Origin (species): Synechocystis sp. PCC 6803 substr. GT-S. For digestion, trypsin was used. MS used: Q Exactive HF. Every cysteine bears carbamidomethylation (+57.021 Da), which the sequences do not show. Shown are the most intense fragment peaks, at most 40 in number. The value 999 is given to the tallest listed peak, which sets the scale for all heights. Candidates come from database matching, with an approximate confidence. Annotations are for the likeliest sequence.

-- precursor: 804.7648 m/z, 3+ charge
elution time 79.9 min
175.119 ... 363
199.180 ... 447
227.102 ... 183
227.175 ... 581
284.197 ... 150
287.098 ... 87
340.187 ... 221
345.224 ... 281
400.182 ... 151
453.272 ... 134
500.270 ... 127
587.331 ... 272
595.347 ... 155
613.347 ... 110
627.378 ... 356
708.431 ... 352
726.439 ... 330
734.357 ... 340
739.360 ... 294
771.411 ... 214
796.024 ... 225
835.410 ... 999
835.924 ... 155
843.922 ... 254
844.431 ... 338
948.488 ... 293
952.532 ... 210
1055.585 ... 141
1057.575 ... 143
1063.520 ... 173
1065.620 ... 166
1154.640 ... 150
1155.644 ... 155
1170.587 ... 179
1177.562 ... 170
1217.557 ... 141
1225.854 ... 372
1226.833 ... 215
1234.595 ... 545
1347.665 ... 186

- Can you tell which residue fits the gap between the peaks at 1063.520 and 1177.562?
  Observed difference: 114.042. Matching residue: asparagine (N). Residue mass: 114.043.

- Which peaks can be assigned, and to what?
  * 175.119 = y1 +R
* 345.224 = y3 +GI
* 587.331 = y5 +NQ
* 734.357 = y6 +M(+15.99)
* 835.410 = y7 +T
* 948.488 = y8 +L
* 1063.520 = y9 +D
* 1177.562 = y10 +N
* 1234.595 = y11 +G
* 1347.665 = y12 +L
* 843.922 = y15++ +PEI
* 227.175 = b2 +LL
* 627.378 = b6
* 726.439 = b7 +V
* 952.532 = b9 +PE
* 1065.620 = b10 +I
* 771.411 = y7-CH4SO
* 1170.587 = y11-CH4SO
* 1217.557 = y11-NH3
* 708.431 = b7-H2O
* 199.180 = a2
* 227.102 = internal PE
* 284.197 = internal LIG
* 287.098 = internal GND
* 340.187 = internal PEI
* 400.182 = internal LGND
* 453.272 = internal PEIL
* 844.431 = y15++ isotope

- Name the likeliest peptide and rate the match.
  LLIGETVPEILGNDLTM(+15.99)NQGIR
How sure: firm

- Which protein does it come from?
  Bacterioferritin BfrB (bfrB, P73287), residues 77 to 98.

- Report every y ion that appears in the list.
  y1, y3, y5, y6, y7, y8, y9, y10, y11, y12 and y15.

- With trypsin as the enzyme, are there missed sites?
  No missed cleavages.

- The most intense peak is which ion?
  The m/z 835.410 peak is y7, meaning the last 7 residues (TMNQGIR), charge 1+.